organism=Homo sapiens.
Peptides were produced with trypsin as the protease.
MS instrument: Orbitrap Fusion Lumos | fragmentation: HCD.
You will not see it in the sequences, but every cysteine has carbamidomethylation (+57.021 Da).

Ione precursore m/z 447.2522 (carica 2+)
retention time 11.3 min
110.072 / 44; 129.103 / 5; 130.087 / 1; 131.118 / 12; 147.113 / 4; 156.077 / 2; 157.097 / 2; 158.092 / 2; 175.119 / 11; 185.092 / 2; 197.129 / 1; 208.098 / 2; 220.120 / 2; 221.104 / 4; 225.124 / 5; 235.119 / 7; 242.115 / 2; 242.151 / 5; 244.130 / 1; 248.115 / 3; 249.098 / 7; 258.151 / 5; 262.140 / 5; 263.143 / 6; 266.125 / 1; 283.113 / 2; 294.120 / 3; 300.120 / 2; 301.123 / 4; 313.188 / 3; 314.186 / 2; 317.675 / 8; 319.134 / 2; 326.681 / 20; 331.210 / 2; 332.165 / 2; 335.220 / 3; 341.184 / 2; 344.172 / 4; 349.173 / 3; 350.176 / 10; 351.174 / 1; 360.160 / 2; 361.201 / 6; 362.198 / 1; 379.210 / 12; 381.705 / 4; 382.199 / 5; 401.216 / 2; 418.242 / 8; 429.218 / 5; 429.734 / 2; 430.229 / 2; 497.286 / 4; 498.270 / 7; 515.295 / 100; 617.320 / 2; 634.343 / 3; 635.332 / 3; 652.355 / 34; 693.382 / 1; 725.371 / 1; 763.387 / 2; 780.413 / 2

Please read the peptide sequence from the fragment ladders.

The precursor sits at m/z 447.2522 with charge 2+, so the neutral mass is 892.490 Da.

Series: y; read from: C-terminus; start: water plus a proton (19.018):
y1 175.119: +156.101 = R
y ion 331.210: +156.091 = tentatively R, or G + V, order unknown
y ion 418.242: +87.032 = S
y ion 515.295: +97.053 = P
y ion 652.355: +137.060 = H
y ion 780.413: +128.058 = Q
Delta (MH+ - last y): 113.08 = L/I

b series, reading in from the N-terminus, initial value a proton (1.007):
b2 242.151: +241.144 = tentatively L/I + Q, order unknown
b3 379.210: +137.059 = H

Partial sequence: LQHPS[156.091 Da]R. Mass does not tell L from I, so L stands for either.

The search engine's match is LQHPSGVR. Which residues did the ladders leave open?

GV accounts for the 156.091 gap (calc. 156.090).
Calculated mass 892.488 Da; observed 892.490 Da.

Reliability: 99%
Fragment ions:
mz,ion
515.295,y5+
110.072,immonium H
652.355,y6+
326.681,y6++
379.210,b3+
175.119,y1+
317.675,y6-H2O++
418.242,y4+
235.119,HP internal
498.270,y5-NH3+
361.201,b3-H2O+
242.151,b2+
382.199,y7-NH3++
129.103,GV-CO internal
225.124,b2-NH3+
258.151,y5++
497.286,y5-H2O+
381.705,y7-H2O++
634.343,y6-H2O+
635.332,y6-NH3+
341.184,PSGV internal
331.210,y3+
763.387,y7-NH3+
158.092,y1-NH3+
780.413,y7+
185.092,PS internal
401.216,y4-NH3+
314.186,y3-NH3+
242.115,PSG internal
157.097,GV internal
244.130,SGV internal
266.125,QH internal